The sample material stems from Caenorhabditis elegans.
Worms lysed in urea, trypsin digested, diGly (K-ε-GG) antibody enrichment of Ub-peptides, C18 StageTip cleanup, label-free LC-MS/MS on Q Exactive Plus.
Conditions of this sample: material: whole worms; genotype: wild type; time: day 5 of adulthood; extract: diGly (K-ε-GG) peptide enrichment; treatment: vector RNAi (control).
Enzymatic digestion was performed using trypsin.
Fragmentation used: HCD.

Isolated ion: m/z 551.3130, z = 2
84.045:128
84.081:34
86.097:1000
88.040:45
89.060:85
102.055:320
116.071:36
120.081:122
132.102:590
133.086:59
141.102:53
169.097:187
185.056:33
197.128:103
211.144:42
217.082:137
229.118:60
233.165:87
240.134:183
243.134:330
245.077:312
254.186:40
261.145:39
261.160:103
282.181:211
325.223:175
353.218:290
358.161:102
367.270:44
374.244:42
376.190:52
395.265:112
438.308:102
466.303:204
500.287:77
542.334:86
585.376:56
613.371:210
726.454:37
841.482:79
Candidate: APAIIFIDEL - almost certain
Formula: C53H84N10O15; Calculated monoisotopic mass: 1100.6118 Da; Intensity explained: 91%; Source protein: 26S protease regulatory subunit 6A (rpt-5, O76371); Termini: one end was not made by the enzyme
Peak assignments:
mz,ion
84.045,immonium E-H2O
86.097,immonium L/I
88.040,immonium D
102.055,immonium E
120.081,immonium F
132.102,y1
141.102,a2
169.097,b2
217.082,int(DE-CO)
229.118,int(ID)
233.165,int(IF-CO)
240.134,b3
243.134,y2-H2O
245.077,int(DE)
261.145,y2
261.160,int(IF)
282.181,int(PAI)
325.223,a4
353.218,b4
358.161,y3-H2O
374.244,int(IIF)
376.190,int(FID)
395.265,int(PAII)
438.308,a5
466.303,b5
542.334,int(PAIIF)
585.376,a6
613.371,b6
726.454,b7
841.482,b8